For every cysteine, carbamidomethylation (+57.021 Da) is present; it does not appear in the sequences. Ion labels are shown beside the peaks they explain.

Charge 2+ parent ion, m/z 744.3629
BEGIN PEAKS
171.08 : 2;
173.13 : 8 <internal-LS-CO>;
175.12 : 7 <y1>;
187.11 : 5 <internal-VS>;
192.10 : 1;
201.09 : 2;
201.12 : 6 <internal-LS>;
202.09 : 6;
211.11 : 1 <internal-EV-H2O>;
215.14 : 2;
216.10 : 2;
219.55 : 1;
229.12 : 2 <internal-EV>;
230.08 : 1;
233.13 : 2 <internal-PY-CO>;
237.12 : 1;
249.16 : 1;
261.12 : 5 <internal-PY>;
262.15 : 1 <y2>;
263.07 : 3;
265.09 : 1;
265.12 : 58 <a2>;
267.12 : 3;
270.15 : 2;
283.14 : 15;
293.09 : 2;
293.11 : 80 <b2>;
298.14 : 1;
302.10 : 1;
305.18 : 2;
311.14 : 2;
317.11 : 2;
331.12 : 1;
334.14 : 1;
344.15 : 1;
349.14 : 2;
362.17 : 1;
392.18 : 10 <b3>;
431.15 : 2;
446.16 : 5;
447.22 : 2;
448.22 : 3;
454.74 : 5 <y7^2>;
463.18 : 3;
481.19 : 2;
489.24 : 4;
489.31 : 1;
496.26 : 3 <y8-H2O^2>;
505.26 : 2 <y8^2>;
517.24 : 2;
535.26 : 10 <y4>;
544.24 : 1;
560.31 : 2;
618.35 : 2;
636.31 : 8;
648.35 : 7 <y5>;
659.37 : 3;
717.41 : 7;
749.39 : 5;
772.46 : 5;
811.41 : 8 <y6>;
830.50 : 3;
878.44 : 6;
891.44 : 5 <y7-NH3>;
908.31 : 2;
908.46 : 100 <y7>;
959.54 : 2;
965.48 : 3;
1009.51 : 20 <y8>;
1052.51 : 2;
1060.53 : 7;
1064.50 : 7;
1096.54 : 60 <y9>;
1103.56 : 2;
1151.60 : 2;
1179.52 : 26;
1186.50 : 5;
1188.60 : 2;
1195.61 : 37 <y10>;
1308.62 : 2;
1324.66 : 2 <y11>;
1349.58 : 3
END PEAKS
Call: YEVSTPYLSWSR
Estimated confidence: 0.99
Chemical formula: C69H98N16O21; Precursor mass error: +1.3 ppm; Backbone bonds with an ion: 10 of 11; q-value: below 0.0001; Protein: Uncharacterized protein (B9G79_04265, A0A1Z3N5Z1); Residues: 158-169; Species: Bdellovibrio bacteriovorus; Order not fixed by the main ion series: S9-W10

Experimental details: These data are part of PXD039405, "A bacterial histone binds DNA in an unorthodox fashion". The study tests whether the histone-fold protein Bd0055 is an abundant chromatin component in the predatory bacterium Bdellovibrio bacteriovorus. Label-free proteomics was done on whole cell extracts of attack-phase cells and on sucrose-gradient fractions (soluble top fraction versus nucleoid fraction) to measure protein abundance and nucleoid enrichment. This deposit holds whole cell extract runs and top-fraction runs, each in duplicate. Enzyme used for proteolysis: trypsin. Fragmentation by HCD.